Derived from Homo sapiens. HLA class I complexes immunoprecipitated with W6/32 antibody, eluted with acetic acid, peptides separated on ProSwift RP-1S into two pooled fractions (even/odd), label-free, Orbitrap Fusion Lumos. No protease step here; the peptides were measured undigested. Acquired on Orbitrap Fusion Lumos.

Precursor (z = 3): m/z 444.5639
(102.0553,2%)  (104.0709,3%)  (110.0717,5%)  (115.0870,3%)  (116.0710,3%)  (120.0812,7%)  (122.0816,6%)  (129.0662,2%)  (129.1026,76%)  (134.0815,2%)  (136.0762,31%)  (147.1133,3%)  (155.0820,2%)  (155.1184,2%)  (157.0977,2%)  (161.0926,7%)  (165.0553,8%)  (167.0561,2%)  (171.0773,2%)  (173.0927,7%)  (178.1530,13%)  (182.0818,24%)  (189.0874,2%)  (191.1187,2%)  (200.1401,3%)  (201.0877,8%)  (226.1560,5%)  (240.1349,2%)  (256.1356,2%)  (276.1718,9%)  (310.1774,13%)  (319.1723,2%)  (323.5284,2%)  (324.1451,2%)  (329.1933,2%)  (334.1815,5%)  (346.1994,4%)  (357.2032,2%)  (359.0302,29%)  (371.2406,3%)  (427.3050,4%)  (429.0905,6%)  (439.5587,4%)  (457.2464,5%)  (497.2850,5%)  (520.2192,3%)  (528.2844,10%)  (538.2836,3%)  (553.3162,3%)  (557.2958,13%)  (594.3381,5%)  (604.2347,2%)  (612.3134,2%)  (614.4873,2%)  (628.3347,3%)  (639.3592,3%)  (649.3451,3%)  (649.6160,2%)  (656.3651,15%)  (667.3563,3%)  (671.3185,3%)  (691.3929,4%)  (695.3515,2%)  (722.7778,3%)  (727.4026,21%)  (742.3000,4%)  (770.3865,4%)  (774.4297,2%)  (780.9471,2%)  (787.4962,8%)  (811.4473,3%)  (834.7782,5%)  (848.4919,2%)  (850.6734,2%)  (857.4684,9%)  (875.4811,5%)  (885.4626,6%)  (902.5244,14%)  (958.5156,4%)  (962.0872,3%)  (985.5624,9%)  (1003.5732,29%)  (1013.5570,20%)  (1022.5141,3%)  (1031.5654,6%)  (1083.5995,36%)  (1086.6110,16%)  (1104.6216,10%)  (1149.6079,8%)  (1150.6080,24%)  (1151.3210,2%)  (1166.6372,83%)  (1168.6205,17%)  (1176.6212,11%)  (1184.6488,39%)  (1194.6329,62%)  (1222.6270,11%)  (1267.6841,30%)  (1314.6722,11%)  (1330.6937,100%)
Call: M(ox)TDRVGKAFKY (0.99)
Mods: oxidation on M1
Chemical formula: C59H94N16O17S
Calculated mass: 1330.6704 Da
Precursor error: -0.4 ppm
Share of listed intensity explained: 30%
From protein: AF4/FMR2 family member 1 (AFF1, P51825)
Protein's organism: Homo sapiens
Residues whose order the peaks leave open: G6-K7
Ions assigned: 120.0812 -> imm F | 136.0762 -> imm Y | 182.0818 -> y1 | 256.1356 -> y4-NH3 2+ | 310.1774 -> y2 | 323.5284 -> y8 3+ | 357.2032 -> y6 2+ | 457.2464 -> y3 | 520.2192 -> b4 | 528.2844 -> y4 | 612.3134 -> b6-CH4SO | 639.3592 -> y5-NH3 | 811.4473 -> b8-CH4SO | 958.5156 -> b9-CH4SO | 1022.5141 -> b9 | 1083.5995 -> y9 | 1086.6110 -> b10-CH4SO | 1150.6080 -> b10 | 1166.6372 -> y10-H2O | 1184.6488 -> y10